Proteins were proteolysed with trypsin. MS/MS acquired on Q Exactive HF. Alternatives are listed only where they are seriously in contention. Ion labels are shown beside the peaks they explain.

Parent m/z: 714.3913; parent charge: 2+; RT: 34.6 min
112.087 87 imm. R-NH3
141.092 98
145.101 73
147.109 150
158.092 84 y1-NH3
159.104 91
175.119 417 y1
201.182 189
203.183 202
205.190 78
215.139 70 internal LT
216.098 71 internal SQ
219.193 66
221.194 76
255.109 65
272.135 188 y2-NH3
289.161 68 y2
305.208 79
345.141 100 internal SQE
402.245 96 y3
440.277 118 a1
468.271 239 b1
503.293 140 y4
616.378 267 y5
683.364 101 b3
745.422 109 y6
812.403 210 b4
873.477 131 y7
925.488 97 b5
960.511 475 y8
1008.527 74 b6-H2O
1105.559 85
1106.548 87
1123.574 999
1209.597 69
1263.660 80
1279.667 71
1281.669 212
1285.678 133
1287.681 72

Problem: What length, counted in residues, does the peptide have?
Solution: Peptide length = 9 residues.

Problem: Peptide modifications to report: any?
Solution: Yes, as follows: an iTRAQ 8-plex tag on the N-terminus.

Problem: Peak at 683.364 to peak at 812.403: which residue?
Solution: The difference is 129.039, which corresponds to glutamate (E), residue mass 129.043.

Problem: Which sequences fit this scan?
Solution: (+304.21)-YSQELTLNR, very high

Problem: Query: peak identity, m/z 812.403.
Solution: The ion b4 accounts for m/z 812.403: the first 4 residues (YSQE), charge 1+.